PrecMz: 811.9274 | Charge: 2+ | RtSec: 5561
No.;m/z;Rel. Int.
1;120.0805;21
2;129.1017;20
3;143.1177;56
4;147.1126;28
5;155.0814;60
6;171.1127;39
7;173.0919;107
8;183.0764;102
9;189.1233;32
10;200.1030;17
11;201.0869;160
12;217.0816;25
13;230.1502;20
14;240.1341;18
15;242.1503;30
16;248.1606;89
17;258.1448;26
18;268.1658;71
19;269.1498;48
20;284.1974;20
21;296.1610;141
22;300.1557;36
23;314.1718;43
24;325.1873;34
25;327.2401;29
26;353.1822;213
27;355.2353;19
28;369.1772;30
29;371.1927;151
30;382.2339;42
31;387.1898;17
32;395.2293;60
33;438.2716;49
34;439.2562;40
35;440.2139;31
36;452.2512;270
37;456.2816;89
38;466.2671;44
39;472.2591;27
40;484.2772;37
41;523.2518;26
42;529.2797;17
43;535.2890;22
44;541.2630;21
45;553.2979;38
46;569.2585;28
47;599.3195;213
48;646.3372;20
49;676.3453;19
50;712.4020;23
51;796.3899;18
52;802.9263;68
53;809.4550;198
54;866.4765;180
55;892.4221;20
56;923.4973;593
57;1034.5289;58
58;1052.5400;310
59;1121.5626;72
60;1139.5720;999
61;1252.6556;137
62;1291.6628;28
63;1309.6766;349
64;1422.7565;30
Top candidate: Q[+0.9840]ALGLSEGGPLFGFTK [99%]
Elemental formula: C75H115N17O23 | Bond coverage: 14 of 15 | Residues whose order the peaks leave open: Q1-A2
Peak annotations: 147.1126 y1, 248.1606 y2, 395.2293 y3, 452.2512 y4, 599.3195 y5, 712.4020 y6, 809.4550 y7, 866.4765 y8, 923.4973 y9, 1052.5400 y10, 1139.5720 y11, 1252.6556 y12, 1309.6766 y13, 1422.7565 y14, 201.0869 b2, 314.1718 b3, 371.1927 b4, 484.2772 b5, 129.1017 y1-H2O, 230.1502 y2-H2O, 1034.5289 y10-H2O, 1121.5626 y11-H2O, 1291.6628 y13-H2O, 646.3372 y13-H2O++, 183.0764 b2-H2O, 296.1610 b3-H2O, 353.1822 b4-H2O, 466.2671 b5-H2O, 553.2979 b6-H2O, 796.3899 b9-H2O, 173.0919 a2, 456.2816 a5, 802.9263 p-H2O++, 143.1177 int LG-CO, 155.0814 int GP, 171.1127 int LG, 217.0816 int SE, 240.1341 int GLS-H2O, 242.1503 int ALG, 258.1448 int GLS, 268.1658 int GPL, 284.1974 int LGL, 325.1873 int GGPL, 355.2353 int ALGL, 387.1898 int GLSE, 120.0805 imm(F)

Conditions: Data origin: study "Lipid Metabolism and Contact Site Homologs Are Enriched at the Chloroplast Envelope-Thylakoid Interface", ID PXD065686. Sample organism: Lathyrus oleraceus. Recorded for this sample: material: chloroplast membrane fraction; extract: sucrose gradient membrane fraction, in-gel tryptic digest. The protein sample was treated with trypsin for digestion. Data were collected on Orbitrap Eclipse.